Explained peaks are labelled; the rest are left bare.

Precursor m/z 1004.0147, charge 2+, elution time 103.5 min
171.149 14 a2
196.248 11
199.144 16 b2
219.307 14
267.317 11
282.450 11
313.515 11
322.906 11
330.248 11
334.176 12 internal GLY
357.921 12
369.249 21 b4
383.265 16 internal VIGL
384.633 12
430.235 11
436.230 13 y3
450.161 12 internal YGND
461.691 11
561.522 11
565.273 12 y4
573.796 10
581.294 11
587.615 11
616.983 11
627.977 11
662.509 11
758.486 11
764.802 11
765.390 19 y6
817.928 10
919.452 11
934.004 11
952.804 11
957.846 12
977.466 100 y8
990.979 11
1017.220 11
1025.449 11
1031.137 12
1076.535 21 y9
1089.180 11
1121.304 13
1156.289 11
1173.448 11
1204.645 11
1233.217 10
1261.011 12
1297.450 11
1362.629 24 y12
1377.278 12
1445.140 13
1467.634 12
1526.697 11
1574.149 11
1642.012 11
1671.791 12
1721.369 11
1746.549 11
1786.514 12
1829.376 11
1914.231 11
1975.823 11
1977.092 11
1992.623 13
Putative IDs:
1) VVIGLYGNDVPDTVENFR - 90%
Mods: none; Formula: C90H139N23O29; Calculated mass: 2006.0109 Da; Precursor error: +2.0 ppm; Bond coverage: 8 of 17; Source protein: Peptidyl-prolyl cis-trans isomerase (CHLRE_12g495951v5, A8JDL5); Position in protein: 55-72; Species: Chlamydomonas reinhardtii; Residues the ladder does not order: I3-G4, L5-Y6, G7-D9, P11-D12, T13-V14, N16-R18

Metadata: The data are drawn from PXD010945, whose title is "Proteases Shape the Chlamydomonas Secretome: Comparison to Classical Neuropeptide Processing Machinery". The sample under study is from Chlamydomonas reinhardtii. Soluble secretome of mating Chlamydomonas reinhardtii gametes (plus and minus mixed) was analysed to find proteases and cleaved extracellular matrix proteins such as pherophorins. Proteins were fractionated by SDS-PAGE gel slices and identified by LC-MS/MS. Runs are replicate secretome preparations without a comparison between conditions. The sample: material: soluble secretome of mating gametes; extract: SDS-PAGE gel slice, tryptic digest. Protease: trypsin. Instrument of acquisition: Orbitrap Fusion.